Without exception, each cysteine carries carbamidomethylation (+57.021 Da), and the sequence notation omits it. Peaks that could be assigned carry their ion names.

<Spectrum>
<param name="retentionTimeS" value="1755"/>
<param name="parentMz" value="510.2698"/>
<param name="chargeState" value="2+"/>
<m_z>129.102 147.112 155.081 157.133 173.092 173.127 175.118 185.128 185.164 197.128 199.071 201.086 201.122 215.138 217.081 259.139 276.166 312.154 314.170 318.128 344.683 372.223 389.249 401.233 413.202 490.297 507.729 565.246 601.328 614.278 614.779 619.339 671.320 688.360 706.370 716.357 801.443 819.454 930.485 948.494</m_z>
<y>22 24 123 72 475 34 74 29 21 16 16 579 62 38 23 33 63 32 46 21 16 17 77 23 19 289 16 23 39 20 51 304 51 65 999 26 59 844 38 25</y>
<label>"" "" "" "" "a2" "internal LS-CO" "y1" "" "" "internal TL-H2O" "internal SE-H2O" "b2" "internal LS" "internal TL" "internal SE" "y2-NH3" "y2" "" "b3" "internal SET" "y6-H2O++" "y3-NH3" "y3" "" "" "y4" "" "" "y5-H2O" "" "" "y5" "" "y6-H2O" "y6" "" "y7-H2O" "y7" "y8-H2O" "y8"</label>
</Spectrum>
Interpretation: AELSETLTR
Confidence: secure
Error: -4.4 ppm
Intensity explained: 88%
Bonds covered: 8 of 8
Species: Homo sapiens
Order not shown by the fragments: none

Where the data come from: The biological source of the sample is Homo sapiens. The fragmentation method was HCD.